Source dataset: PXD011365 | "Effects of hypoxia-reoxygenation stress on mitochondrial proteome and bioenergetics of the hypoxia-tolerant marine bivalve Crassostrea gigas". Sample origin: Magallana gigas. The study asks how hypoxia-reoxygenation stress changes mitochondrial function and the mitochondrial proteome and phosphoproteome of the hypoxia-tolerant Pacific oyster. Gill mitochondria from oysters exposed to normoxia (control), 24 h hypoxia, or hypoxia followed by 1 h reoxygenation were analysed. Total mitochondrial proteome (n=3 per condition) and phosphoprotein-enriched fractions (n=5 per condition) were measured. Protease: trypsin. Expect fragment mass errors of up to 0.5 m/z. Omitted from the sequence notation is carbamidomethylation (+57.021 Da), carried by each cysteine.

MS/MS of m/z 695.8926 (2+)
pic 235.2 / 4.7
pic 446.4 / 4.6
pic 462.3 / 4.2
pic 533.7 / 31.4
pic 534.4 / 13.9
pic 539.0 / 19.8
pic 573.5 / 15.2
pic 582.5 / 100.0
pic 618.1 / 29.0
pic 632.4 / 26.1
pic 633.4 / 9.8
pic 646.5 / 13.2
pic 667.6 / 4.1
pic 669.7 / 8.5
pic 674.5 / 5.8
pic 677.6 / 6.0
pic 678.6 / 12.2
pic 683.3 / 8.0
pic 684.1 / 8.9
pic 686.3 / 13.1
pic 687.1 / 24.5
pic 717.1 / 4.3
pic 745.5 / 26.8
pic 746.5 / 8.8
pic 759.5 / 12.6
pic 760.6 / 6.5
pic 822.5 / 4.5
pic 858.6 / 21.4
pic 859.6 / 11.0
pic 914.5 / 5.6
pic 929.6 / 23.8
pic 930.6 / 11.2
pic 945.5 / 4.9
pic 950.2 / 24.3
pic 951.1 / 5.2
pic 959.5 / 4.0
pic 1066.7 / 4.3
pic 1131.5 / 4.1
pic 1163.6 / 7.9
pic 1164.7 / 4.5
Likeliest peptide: GVAPHAILGELTGR (0.99)
Explained intensity: 73%
Backbone bonds with an ion: 9 of 13
Observed mass: 1389.771 Da
Order not shown by the fragments: G9-E10, L11-R14
Explained peaks: 446.4 y_4 | 632.4 y_6 | 745.5 y_7 | 858.6 y_8 | 929.6 y_9 | 1066.7 y_10 | 533.7 y_10^2+ | 1163.6 y_11 | 582.5 y_11^2+ | 618.1 y_12^2+ | 667.6 y_13^2+ | 462.3 b_5 | 646.5 b_7 | 759.5 b_8 | 945.5 b_10 | 573.5 y_11-H2O^2+ | 687.1 precursor-H2O^2+ | 633.4 y_6 iso1 | 746.5 y_7 iso1 | 760.6 b_8 iso1 | 859.6 y_8 iso1 | 930.6 y_9 iso1 | 1164.7 y_11 iso1